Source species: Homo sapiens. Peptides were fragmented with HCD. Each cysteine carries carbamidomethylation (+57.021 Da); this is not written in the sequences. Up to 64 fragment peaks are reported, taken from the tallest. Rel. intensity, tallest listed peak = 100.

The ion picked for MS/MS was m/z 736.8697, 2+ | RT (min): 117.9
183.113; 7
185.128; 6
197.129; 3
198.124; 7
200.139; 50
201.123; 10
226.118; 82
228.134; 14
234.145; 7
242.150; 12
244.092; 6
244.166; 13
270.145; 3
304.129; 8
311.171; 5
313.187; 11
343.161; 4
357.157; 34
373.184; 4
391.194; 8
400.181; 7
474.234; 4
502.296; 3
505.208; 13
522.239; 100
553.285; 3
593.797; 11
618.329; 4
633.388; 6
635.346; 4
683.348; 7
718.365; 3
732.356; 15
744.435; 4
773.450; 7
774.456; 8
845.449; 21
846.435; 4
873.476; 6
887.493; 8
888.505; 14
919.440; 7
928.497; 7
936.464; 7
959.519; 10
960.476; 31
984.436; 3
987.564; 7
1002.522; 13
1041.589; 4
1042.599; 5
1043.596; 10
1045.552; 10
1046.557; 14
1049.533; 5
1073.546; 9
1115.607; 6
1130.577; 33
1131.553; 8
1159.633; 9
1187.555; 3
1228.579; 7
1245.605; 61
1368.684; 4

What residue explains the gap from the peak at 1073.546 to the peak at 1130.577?
Spacing 57.031 -> glycine (G), residue mass 57.021.

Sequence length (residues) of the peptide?
Length: 13 residues.

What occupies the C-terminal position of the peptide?
That is arginine (R).

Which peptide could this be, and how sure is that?
NIDGLDLNNLSER (99%)

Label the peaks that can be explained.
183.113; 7 [unknown]
185.128; 6 [unknown]
197.129; 3 [unknown]
198.124; 7 [unknown]
200.139; 50 [a2]
201.123; 10 [unknown]
226.118; 82 [unknown]
228.134; 14 [b2]
234.145; 7 [unknown]
242.150; 12 [unknown]
244.092; 6 [unknown]
244.166; 13 [unknown]
270.145; 3 [unknown]
304.129; 8 [unknown]
311.171; 5 [unknown]
313.187; 11 [unknown]
343.161; 4 [b3]
357.157; 34 [unknown]
373.184; 4 [y3-18]
391.194; 8 [y3]
400.181; 7 [b4]
474.234; 4 [unknown]
502.296; 3 [unknown]
505.208; 13 [unknown]
522.239; 100 [unknown]
553.285; 3 [unknown]
593.797; 11 [unknown]
618.329; 4 [y5]
633.388; 6 [unknown]
635.346; 4 [unknown]
683.348; 7 [unknown]
718.365; 3 [unknown]
732.356; 15 [y6]
744.435; 4 [unknown]
773.450; 7 [unknown]
774.456; 8 [unknown]
845.449; 21 [y7]
846.435; 4 [unknown]
873.476; 6 [unknown]
887.493; 8 [unknown]
888.505; 14 [unknown]
919.440; 7 [unknown]
928.497; 7 [unknown]
936.464; 7 [unknown]
959.519; 10 [unknown]
960.476; 31 [y8]
984.436; 3 [unknown]
987.564; 7 [unknown]
1002.522; 13 [unknown]
1041.589; 4 [unknown]
1042.599; 5 [unknown]
1043.596; 10 [unknown]
1045.552; 10 [unknown]
1046.557; 14 [unknown]
1049.533; 5 [unknown]
1073.546; 9 [y9]
1115.607; 6 [unknown]
1130.577; 33 [y10]
1131.553; 8 [unknown]
1159.633; 9 [unknown]
1187.555; 3 [unknown]
1228.579; 7 [y11-17]
1245.605; 61 [y11]
1368.684; 4 [unknown]

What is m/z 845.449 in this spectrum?
m/z 845.449 is assigned as y7, that is, the last 7 residues (LNNLSER), charge 1+.

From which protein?
Tyrosyl-DNA phosphodiesterase 2 (TDP2, O95551), residues 120 to 132.

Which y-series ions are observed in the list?
y3, y5, y6, y7, y8, y9, y10 and y11.